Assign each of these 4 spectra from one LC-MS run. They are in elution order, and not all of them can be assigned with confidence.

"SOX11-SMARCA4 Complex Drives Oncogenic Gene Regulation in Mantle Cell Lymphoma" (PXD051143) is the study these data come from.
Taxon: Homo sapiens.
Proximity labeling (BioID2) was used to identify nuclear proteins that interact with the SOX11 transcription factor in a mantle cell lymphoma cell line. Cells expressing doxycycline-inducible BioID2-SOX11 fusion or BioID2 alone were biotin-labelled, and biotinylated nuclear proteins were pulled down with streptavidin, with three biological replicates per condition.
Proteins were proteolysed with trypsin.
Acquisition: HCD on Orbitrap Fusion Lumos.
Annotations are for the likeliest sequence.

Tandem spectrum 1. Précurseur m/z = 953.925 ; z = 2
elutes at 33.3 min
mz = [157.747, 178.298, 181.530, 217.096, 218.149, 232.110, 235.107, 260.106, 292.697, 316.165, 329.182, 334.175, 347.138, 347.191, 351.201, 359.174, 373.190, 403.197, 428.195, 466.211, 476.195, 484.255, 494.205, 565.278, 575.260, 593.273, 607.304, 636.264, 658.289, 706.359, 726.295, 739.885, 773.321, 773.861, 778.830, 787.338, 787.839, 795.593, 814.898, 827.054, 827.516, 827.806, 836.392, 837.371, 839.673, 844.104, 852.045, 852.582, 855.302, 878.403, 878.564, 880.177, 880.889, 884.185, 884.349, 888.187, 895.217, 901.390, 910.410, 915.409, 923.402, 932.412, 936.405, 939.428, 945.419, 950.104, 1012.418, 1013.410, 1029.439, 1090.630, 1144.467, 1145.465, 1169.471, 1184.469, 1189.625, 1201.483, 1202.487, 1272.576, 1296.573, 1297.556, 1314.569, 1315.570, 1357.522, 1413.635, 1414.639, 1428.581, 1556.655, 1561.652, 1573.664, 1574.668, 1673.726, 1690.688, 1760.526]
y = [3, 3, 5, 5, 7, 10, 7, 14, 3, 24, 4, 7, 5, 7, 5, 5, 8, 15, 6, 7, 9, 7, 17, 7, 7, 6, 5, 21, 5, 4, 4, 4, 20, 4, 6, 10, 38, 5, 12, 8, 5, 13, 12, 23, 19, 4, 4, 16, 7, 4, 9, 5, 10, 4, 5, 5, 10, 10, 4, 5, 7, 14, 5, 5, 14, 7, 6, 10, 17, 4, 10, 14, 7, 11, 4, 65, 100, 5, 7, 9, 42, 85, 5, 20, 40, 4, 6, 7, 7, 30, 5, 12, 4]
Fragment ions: none made
Matches: no peptide assigned

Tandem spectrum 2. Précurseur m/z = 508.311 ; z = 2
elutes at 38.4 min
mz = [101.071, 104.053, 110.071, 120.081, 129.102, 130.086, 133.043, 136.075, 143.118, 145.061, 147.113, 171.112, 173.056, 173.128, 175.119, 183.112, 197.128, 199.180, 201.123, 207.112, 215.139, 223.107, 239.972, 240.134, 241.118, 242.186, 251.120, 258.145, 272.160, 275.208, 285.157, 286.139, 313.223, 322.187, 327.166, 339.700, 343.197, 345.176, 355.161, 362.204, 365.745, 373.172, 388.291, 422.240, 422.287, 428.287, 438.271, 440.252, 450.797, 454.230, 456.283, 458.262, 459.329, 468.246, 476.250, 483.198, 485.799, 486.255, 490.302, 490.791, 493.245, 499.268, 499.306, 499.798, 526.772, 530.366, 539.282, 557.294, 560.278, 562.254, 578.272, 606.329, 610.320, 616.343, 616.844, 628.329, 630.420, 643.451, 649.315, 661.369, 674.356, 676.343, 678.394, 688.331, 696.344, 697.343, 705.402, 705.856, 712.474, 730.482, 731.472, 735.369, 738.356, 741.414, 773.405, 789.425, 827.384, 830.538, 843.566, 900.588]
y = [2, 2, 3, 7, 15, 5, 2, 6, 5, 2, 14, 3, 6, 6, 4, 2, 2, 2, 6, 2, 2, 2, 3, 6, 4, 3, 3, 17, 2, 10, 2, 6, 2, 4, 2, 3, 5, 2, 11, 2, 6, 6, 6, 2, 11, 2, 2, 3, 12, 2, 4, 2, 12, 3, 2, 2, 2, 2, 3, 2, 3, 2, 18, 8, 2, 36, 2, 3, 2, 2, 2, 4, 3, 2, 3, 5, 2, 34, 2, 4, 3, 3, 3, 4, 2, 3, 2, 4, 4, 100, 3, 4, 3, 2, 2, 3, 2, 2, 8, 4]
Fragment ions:
  147.113 y1
  275.208 y2
  388.291 y3
  459.329 y4
  530.366 y5
  643.451 y6
  730.482 y7
  365.745 y7++
  843.566 y8
  422.287 y8++
  900.588 y9
  450.797 y9++
  173.056 b2
  286.139 b3
  373.172 b4
  486.255 b5
  557.294 b6
  628.329 b7
  741.414 b8
  129.102 y1-H2O
  130.086 y1-NH3
  712.474 y7-H2O
  355.161 b4-H2O
  468.246 b5-H2O
  539.282 b6-H2O
  610.320 b7-H2O
  145.061 a2
  258.145 a3
  345.176 a4
  458.262 a5
  499.306 parent-H2O++
  499.798 parent-NH3++
  143.118 int(GL-CO)
  171.112 int(GL)
  173.128 int(LS-CO)
  183.112 int(LS-H2O)
  201.123 int(LS)
  242.186 int(LK)
  272.160 int(SLA)
  313.223 int(ALK)
  343.197 int(SLAA)
Matches:
#1 N[Deamidated]GLSLAALKK | 99%

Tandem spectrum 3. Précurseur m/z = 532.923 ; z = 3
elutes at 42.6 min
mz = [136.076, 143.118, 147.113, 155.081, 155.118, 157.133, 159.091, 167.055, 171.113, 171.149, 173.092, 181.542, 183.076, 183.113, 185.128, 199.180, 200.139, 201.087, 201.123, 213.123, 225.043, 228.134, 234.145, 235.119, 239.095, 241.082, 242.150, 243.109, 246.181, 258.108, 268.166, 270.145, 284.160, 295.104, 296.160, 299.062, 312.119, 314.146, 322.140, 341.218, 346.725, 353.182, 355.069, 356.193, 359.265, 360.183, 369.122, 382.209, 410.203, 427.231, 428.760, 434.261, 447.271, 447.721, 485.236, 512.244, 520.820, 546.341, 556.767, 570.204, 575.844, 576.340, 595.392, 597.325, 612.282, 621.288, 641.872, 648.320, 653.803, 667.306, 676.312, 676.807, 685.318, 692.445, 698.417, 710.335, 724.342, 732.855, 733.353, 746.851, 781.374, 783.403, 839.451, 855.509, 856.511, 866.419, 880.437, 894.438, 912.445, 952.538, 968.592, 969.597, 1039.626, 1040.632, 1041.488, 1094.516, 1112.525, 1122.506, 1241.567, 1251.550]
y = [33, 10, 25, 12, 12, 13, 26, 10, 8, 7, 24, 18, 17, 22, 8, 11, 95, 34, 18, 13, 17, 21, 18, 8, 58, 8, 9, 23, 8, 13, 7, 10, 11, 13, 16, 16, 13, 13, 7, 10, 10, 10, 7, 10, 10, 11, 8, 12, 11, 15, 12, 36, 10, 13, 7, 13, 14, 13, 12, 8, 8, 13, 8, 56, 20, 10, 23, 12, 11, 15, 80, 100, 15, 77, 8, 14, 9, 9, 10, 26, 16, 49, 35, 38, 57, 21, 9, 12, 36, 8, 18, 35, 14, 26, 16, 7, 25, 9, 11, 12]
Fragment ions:
  147.113 y1
  234.145 y2
  434.261 y3
  597.325 y4
  783.403 y5
  912.445 y6
  1041.488 y7
  1112.525 y8
  556.767 y8++
  1241.567 y9
  621.288 y9++
  228.134 b2
  356.193 b3
  485.236 b4
  685.318 b6
  894.438 y6-H2O
  447.721 y6-H2O++
  512.244 y7-H2O++
  1094.516 y8-H2O
  612.282 y9-H2O++
  676.312 y10-H2O++
  676.807 y10-NH3++
  732.855 y11-H2O++
  667.306 b6-H2O
  200.139 a2
  173.092 int(EA-CO)
  183.076 int(EA-H2O)
  201.087 int(EA)
  242.150 int(LQ)
  258.108 int(QE)
  136.076 immonium Y
  159.091 immonium W
  733.353 y11-H2O++ 13C
Matches:
#1 NLQEAEEWYK[Lactyl]SK | 75%

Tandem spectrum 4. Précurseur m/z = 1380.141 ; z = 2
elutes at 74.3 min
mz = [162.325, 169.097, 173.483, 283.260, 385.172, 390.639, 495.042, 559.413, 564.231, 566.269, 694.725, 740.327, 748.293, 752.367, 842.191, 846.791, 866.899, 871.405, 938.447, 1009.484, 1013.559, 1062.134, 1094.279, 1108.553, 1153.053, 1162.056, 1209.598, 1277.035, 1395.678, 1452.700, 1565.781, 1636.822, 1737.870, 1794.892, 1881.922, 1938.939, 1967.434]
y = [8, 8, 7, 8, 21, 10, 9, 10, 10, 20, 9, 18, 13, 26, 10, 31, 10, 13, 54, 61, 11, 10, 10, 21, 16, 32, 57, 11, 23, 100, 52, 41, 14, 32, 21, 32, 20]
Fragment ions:
  566.269 y4
  752.367 y5
  938.447 y6
  1009.484 y7
  1108.553 y8
  1209.598 y9
  1395.678 y10
  1452.700 y11
  1565.781 y12
  1636.822 y13
  1737.870 y14
  1794.892 y15
  1881.922 y16
  1938.939 y17
  1162.056 y21++
  1153.053 y21-H2O++
  169.097 int(AP)
  385.172 int(PATD)
Matches:
#1 YDSAPATDGSGTALGWTVAWK[Carboxymethyl]NNYR | 75%